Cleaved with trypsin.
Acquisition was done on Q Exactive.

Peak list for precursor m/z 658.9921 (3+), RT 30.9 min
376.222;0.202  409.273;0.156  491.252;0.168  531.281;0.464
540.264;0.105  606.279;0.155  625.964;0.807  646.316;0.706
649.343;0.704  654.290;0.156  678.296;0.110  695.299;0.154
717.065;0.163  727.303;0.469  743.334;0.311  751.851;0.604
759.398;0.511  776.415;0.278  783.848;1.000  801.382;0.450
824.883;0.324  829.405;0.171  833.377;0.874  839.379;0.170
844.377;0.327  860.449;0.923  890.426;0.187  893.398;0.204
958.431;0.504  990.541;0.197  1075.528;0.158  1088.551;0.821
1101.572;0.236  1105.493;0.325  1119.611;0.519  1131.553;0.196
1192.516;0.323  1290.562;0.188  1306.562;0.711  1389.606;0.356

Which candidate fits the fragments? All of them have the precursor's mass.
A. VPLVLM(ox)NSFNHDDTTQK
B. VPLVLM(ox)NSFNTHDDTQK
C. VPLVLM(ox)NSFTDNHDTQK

B = VPLVLM(ox)NSFNTHDDTQK. Matched b and y ions stand at 10 for A, 13 for B and 10 for C.

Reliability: near certain, 99%
Ions assigned: [(783.848, "y13^2"), (833.377, "y14^2"), (1306.562, "y11"), (751.851, "y13-64^2"), (958.431, "y8"), (727.303, "y12^2"), (801.382, "y14-64^2"), (1389.606, "y12-64"), (844.377, "y7"), (1105.493, "y9"), (824.883, "y14-17^2"), (1192.516, "y10"), (743.334, "y6"), (376.222, "y3"), (491.252, "y4"), (409.273, "b4"), (606.279, "y5")]